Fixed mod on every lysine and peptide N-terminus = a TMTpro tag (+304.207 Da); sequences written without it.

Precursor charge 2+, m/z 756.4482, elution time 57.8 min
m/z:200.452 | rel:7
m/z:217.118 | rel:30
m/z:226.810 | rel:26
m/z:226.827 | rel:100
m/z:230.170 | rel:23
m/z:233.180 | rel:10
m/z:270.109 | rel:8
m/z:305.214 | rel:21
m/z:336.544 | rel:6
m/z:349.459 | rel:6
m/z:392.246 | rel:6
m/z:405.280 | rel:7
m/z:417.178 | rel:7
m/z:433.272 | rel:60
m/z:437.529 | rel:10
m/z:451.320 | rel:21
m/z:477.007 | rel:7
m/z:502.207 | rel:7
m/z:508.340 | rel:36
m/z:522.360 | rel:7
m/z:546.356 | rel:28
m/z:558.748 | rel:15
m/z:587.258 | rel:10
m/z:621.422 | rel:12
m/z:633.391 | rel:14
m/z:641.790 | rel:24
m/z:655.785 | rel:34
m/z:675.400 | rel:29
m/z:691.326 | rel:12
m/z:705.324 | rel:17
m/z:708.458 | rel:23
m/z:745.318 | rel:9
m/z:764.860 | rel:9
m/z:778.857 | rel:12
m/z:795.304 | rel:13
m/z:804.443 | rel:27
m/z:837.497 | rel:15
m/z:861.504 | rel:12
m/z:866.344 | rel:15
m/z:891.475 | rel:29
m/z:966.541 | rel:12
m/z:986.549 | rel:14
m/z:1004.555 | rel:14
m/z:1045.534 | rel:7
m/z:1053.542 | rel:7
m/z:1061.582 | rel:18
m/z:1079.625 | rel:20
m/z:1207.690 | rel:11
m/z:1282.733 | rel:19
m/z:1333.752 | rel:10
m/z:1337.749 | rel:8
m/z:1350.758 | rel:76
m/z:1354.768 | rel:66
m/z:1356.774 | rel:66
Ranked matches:
1. QLEESLGK [firm, 99%]
Calculated monoisotopic mass: 1510.8852 Da
Error: -2.2 ppm
Share of listed intensity explained: 35%
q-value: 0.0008
Measured neutral mass: 1510.882 Da
Order not shown by the fragments: none
Peak annotations:
m/z:200.452 | rel:7 | label:unknown
m/z:217.118 | rel:30 | label:unknown
m/z:226.810 | rel:26 | label:unknown
m/z:226.827 | rel:100 | label:unknown
m/z:230.170 | rel:23 | label:unknown
m/z:233.180 | rel:10 | label:unknown
m/z:270.109 | rel:8 | label:unknown
m/z:305.214 | rel:21 | label:whole tag
m/z:336.544 | rel:6 | label:unknown
m/z:349.459 | rel:6 | label:unknown
m/z:392.246 | rel:6 | label:unknown
m/z:405.280 | rel:7 | label:a1
m/z:417.178 | rel:7 | label:unknown
m/z:433.272 | rel:60 | label:b1
m/z:437.529 | rel:10 | label:unknown
m/z:451.320 | rel:21 | label:y1
m/z:477.007 | rel:7 | label:unknown
m/z:502.207 | rel:7 | label:unknown
m/z:508.340 | rel:36 | label:y2
m/z:522.360 | rel:7 | label:unknown
m/z:546.356 | rel:28 | label:b2
m/z:558.748 | rel:15 | label:unknown
m/z:587.258 | rel:10 | label:unknown
m/z:621.422 | rel:12 | label:y3
m/z:633.391 | rel:14 | label:unknown
m/z:641.790 | rel:24 | label:unknown
m/z:655.785 | rel:34 | label:unknown
m/z:675.400 | rel:29 | label:b3
m/z:691.326 | rel:12 | label:unknown
m/z:705.324 | rel:17 | label:unknown
m/z:708.458 | rel:23 | label:y4
m/z:745.318 | rel:9 | label:unknown
m/z:764.860 | rel:9 | label:unknown
m/z:778.857 | rel:12 | label:unknown
m/z:795.304 | rel:13 | label:unknown
m/z:804.443 | rel:27 | label:b4
m/z:837.497 | rel:15 | label:y5
m/z:861.504 | rel:12 | label:unknown
m/z:866.344 | rel:15 | label:unknown
m/z:891.475 | rel:29 | label:b5
m/z:966.541 | rel:12 | label:y6
m/z:986.549 | rel:14 | label:b6-H2O
m/z:1004.555 | rel:14 | label:b6
m/z:1045.534 | rel:7 | label:unknown
m/z:1053.542 | rel:7 | label:unknown
m/z:1061.582 | rel:18 | label:b7
m/z:1079.625 | rel:20 | label:y7
m/z:1207.690 | rel:11 | label:unknown
m/z:1282.733 | rel:19 | label:unknown
m/z:1333.752 | rel:10 | label:unknown
m/z:1337.749 | rel:8 | label:unknown
m/z:1350.758 | rel:76 | label:unknown
m/z:1354.768 | rel:66 | label:unknown
m/z:1356.774 | rel:66 | label:unknown

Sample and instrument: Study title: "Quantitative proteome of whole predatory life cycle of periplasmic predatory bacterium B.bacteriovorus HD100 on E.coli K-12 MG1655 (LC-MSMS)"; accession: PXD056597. Sample source (organism): Bdellovibrio bacteriovorus HD100. Conditions of this sample: strain: HD100 and K-12 MG1655; material: cell pellet; genotype: wild type; medium: Ca/HEPES buffer. Protease: trypsin. Data were collected on Orbitrap Fusion Lumos.